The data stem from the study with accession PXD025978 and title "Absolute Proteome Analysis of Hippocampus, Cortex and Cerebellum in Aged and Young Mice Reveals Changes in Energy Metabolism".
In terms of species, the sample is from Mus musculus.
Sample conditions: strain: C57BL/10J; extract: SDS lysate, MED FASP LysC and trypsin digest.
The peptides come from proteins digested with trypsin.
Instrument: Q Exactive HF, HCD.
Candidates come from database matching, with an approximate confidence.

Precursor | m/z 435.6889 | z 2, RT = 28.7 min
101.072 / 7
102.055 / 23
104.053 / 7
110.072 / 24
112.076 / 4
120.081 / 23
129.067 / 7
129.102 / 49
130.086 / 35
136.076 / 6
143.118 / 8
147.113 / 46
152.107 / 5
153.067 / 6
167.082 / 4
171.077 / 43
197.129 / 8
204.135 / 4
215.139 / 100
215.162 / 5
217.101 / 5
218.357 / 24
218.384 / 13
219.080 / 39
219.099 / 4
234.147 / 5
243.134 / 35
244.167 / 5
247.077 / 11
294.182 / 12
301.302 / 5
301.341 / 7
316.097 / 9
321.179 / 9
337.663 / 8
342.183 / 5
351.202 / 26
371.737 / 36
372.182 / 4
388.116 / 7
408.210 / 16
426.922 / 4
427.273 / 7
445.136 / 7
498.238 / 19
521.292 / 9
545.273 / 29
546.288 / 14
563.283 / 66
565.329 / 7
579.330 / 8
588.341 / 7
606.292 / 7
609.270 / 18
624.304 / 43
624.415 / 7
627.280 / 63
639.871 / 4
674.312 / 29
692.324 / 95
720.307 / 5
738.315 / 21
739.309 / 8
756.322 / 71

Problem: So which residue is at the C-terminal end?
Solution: K, lysine.

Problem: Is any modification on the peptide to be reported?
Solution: No modifications to list.

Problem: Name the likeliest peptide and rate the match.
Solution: DMCLSSSK
Confidence: 0.99
Competing matches: none in contention

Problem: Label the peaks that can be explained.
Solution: 147.113 is y1; 234.147 is y2; 321.179 is y3; 408.210 is y4; 521.292 is y5; 624.304 is y6; 247.077 is b2; 129.102 is y1-H2O; 130.086 is y1-NH3; 606.292 is y6-H2O; 738.315 is y7-NH3; 219.080 is a2; 104.053 is imm. M

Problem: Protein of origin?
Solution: Synaptic vesicle glycoprotein 2B (Sv2b, Q8BG39), residues 139 to 146.

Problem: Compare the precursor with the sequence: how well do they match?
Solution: The theoretical value, m/z 435.6884, yields a relative error of +1.1 ppm.